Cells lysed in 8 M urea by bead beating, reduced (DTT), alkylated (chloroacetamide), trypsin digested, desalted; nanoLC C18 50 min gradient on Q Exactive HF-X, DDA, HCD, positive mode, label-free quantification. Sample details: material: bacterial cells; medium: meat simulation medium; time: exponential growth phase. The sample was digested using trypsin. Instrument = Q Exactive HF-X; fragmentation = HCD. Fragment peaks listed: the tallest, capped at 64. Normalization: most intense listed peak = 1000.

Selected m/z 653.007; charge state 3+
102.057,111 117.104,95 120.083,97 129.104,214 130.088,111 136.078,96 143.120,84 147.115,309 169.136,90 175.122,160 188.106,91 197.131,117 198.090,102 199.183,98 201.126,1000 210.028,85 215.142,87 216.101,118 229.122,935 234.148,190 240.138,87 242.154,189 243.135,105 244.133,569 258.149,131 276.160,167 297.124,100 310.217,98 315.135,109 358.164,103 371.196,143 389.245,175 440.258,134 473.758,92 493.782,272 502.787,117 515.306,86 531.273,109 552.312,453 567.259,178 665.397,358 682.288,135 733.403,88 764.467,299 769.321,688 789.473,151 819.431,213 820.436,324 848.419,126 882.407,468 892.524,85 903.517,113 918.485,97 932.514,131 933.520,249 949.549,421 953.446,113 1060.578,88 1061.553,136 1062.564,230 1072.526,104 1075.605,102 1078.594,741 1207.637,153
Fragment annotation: 175.122 [y1]; 567.259 [y4]; 682.288 [y5]; 769.321 [y6]; 882.407 [y7]; 953.446 [y8]; 789.473 [b8]; 903.517 [b9]; 502.787 [b10++]; 1075.605 [b11]; 310.217 [b3-H2O]; 493.782 [b10-H2O++]; 199.183 [a2]; 136.078 [imm. Y]
ID: ILTHGGPLNTAISDNYDR (0.90)
Modifications: none; Molecular formula: C84H133N25O29; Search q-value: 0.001; From protein: PF03932 family protein CutC (cutC, A0A1D2LQ14); Position in protein: 147-164; Species: Brochothrix thermosphacta; Neutral mass: 1955.999 Da; Residues the ladder does not order: I1-L8, N15-D17
Probably co-isolated: VEEGQVIYIEK [z=2] - 147.115 [y1]; 229.122 [b2]; 276.160 [y2]; 358.164 [b3]; 389.245 [y3]; 552.312 [y4]; 665.397 [y5]; 764.467 [y6]; 892.524 [y7]; 949.549 [y8]; 1078.594 [y9]; 1207.637 [y10]